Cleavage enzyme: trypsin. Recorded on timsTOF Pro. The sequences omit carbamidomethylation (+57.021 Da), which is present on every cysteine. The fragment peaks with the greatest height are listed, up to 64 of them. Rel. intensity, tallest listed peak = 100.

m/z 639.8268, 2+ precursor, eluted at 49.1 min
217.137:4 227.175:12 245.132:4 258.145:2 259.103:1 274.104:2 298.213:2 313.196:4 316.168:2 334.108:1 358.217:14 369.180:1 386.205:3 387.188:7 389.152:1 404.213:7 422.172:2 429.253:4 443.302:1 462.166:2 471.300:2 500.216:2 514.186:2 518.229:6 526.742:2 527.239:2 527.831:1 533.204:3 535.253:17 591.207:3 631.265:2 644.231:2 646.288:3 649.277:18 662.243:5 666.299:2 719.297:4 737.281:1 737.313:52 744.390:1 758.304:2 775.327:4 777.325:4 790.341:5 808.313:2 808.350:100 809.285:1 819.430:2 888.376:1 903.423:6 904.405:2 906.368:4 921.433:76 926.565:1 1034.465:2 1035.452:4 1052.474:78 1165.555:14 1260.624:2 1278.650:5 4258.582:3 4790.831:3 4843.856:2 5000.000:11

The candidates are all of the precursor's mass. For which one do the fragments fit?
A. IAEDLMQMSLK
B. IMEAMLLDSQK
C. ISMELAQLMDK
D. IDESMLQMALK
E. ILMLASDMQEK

E, peptide ILMLASDMQEK. b and y ions matched to peaks: 1 for A, 2 for B, 1 for C, 1 for D and 12 for E.

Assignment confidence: 0.99
What each peak is: 217.137 = int. LM-CO, 227.175 = b2+, 245.132 = int. LM, 258.145 = y2-H2O+, 274.104 = int. ASD, 316.168 = int. MLA, 334.108 = int. SDM, 358.217 = b3+, 386.205 = y3-H2O+, 387.188 = y3-NH3+, 389.152 = int. MQE, 404.213 = y3+, 429.253 = int. LMLA, 443.302 = a4+, 462.166 = int. SDMQ, 471.300 = b4+, 518.229 = y4-NH3+, 526.742 = y9++, 535.253 = y4+, 719.297 = y6-H2O+, 737.313 = y6+, 744.390 = b7+, 790.341 = y7-H2O+, 808.350 = y7+, 903.423 = y8-H2O+, 904.405 = y8-NH3+, 921.433 = y8+, 1034.465 = y9-H2O+, 1035.452 = y9-NH3+, 1052.474 = y9+, 1165.555 = y10+, 1278.650 = parent+